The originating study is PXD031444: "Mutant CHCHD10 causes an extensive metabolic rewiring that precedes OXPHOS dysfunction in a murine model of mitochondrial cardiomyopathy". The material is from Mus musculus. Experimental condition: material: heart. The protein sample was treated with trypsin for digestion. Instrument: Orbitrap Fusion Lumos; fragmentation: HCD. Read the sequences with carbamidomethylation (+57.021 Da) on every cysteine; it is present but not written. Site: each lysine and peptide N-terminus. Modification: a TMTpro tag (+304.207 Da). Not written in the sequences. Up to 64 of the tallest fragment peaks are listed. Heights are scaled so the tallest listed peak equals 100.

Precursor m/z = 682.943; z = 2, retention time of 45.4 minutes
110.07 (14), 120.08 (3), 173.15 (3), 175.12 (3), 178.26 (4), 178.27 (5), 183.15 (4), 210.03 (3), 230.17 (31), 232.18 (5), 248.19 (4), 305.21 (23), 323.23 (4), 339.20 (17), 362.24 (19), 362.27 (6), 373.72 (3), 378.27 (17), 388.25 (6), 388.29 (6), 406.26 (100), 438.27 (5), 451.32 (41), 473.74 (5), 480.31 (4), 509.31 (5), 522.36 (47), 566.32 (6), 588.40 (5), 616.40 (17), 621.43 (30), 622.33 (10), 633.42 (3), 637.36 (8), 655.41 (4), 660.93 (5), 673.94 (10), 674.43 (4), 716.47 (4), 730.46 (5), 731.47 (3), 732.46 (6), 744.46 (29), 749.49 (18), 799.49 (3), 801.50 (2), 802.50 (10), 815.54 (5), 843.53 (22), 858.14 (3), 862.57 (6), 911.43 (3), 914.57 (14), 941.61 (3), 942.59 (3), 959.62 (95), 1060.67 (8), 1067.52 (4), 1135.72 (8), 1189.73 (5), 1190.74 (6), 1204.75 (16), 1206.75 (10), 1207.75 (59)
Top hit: TPLQVAK, near certain
Modified residues: only the fixed ones
Chemical formula: C50[13C]14H111N11[15N]4O16
Calculated mass: 1363.8684 Da
Share of listed intensity explained: 63%
Cleavages seen: 6 of 6
Protein: 26S proteasome non-ATPase regulatory subunit 10 (Psmd10, Q9Z2X2)
Annotation: b1 (406.26); y6 (959.62); y2 (522.36); y1 (451.32); y3 (621.43); b4 (744.46); tag ion (305.21); b5 (843.53); y4 (749.49); b3 (616.40); a1 (378.27); int PLQ (339.20); b6 (914.57); precursor-H2O²⁺ (673.94); y4-NH3 (732.46); y5 (862.57); int PLQVA (509.31); int PLQV (438.27); a3 (588.40); a5 (815.54); precursor-NH3²⁺ (674.43); a4 (716.47); y6²⁺ (480.31); y4-H2O (731.47); y6-NH3 (942.59)